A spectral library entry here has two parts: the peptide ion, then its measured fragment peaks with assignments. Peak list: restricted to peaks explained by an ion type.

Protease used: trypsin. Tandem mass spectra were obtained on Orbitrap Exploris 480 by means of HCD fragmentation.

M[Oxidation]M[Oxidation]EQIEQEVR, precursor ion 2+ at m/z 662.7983
101.071	3 [immonium Q]
157.109	4 [y1-H2O]
175.119	22 [y1]
231.080	23 [b2-CH4SO]
240.099	4 [internal EQ-H2O]
258.110	4 [internal EQ]
274.188	26 [y2]
295.078	46 [b2]
403.231	19 [y3]
405.147	3 [internal M[Oxidation]EQ]
424.121	16 [b3]
488.180	8 [b4-CH4SO]
531.293	47 [y4]
552.180	24 [b4]
589.282	5 [y9++]
601.266	5 [b5-CH4SO]
630.799	31 [prec-CH4SO++]
637.272	4 [a5]
642.316	9 [y5-H2O]
643.311	6 [y5-NH3]
654.285	12 [prec-NH3++]
660.332	90 [y5]
665.264	10 [b5]
730.311	3 [b6-CH4SO]
773.417	66 [y6]
794.314	4 [b6]
883.469	7 [y7-H2O]
884.451	21 [y7-NH3]
901.475	73 [y7]
1012.510	14 [y8-H2O]
1013.499	9 [y8-NH3]
1030.518	100 [y8]
1177.554	8 [y9]
Chance of being right: 99%